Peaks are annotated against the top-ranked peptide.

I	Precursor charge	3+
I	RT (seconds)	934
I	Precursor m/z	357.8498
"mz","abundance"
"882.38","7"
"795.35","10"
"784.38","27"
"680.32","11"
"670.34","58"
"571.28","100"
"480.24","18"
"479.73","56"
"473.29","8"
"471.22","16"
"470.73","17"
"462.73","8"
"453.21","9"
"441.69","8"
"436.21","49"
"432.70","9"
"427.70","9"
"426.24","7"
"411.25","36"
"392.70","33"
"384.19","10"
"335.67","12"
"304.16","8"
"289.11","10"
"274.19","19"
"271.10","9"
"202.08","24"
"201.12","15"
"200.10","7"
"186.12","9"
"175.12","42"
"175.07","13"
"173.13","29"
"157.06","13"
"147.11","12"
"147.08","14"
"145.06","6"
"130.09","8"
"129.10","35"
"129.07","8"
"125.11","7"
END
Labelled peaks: y1 175.12, y2 274.19, y3 411.25, y4 571.28, y5 670.34, y5++ 335.67, y6 784.38, y6++ 392.70, y7++ 436.21, y8++ 479.73, b2 201.12, y7-NH3++ 427.70, y8-H2O++ 470.73, y8-NH3++ 471.22, b4-H2O 384.19, a2 173.13, int SS-CO 147.08, int SS-H2O 157.06, int SS 175.07, int SN 202.08, int SSN-H2O 271.10, int SSN 289.11
Candidates:
#1 LSSNVC[Carbamidomethyl]HVR (prob. 0.99)
Molecular formula: C43H74N16O14S; Precursor mass error: -1.4 ppm; Intensity explained: 76%; Backbone bonds with an ion: 8 of 8; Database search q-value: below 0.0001

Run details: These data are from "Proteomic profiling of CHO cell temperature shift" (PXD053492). Sample: Cricetulus griseus. Proteins were subjected to digestion with trypsin. Run on Orbitrap Eclipse, fragmented with HCD.